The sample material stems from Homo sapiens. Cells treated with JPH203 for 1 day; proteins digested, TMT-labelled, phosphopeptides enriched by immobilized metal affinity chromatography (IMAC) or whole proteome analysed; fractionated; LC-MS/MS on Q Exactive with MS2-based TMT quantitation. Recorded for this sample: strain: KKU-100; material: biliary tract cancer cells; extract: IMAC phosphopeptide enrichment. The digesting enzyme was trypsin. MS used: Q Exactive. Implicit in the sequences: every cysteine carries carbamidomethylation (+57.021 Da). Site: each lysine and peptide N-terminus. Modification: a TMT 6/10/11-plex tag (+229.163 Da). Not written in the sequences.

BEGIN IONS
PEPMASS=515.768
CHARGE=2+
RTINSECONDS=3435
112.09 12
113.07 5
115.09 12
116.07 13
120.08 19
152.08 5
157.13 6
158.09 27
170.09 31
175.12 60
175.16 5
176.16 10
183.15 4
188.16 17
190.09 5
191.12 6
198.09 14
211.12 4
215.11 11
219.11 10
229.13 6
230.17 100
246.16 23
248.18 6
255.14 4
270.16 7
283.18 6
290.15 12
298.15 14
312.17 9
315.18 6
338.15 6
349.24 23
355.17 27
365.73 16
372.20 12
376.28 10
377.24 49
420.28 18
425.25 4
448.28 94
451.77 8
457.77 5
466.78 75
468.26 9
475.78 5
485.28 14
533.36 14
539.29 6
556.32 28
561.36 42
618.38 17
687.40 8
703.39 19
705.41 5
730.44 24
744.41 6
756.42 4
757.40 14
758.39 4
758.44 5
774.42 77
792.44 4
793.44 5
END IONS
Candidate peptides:
- FAIGS(+79.97)AR, confident, 99%
Modified residues: phosphorylation on S5 | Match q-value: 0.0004 | Protein match: Serine/threonine-protein kinase Chk2 (CHEK2, O96017) | Taxon: Homo sapiens | Precursor neutral mass: 1029.521 Da
Annotation: intact tag at 230.17, b(2) at 448.28, parent-98^2 at 466.78, y(1) at 175.12, b(1) at 377.24, b(3) at 561.36, y(6)-98 at 556.32, y(1)-17 at 158.09, y(2) at 246.16, a(1) at 349.24, imm. F at 120.08, a(2) at 420.28, b(4) at 618.38, y(5)-98 at 485.28, a(3) at 533.36, y(4)-98 at 372.20, imm. R-17 at 112.09, b(5)-98 at 687.40, y(2)-17 at 229.13, y(3)-98 at 315.18, b(6)-98 at 758.44